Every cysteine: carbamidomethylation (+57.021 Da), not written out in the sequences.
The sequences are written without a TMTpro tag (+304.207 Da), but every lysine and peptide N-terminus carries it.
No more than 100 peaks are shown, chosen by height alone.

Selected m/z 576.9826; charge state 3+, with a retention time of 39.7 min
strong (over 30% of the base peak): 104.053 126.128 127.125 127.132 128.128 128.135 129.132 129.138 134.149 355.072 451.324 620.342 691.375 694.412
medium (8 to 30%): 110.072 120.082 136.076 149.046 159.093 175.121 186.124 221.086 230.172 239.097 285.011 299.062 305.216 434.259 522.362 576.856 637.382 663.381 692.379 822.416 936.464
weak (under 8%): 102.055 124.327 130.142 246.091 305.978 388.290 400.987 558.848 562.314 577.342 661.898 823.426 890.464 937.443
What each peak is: y1 +K 451.324; y2 +A 522.362; y3 +D 637.382; y4 +G 694.412; b1 +E 434.259; b2 +W 620.342; b3 +A 691.375; b4 +M 822.416; b5 +N 936.464; a3 663.381; internal MN 246.091; imm E 102.055; imm M 104.053; imm W 159.093; whole tag 305.216; reporter 126.128; reporter 127.125; reporter 127.132; reporter 128.128; reporter 128.135; reporter 129.132; reporter 129.138; reporter 130.142; reporter 134.149; b3 M+1 692.379; b4 M+1 823.426
Putative peptide: EWAMNVGDAK [high, 99%]
Chemical formula: C64[13C]14H123N15[15N]4O22S | Monoisotopic mass: 1727.9162 Da | Error: +5.7 ppm | Cleavages seen: 9 of 9 | Organism: Mus musculus | Observed mass: 1727.926 Da | Residues whose order the peaks leave open: none

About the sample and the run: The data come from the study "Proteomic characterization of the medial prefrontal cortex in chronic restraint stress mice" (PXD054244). Sampled organism(s): Mus musculus. Sample conditions: material: medial prefrontal cortex. The digesting enzyme was trypsin. Spectrometer: Orbitrap Fusion Lumos.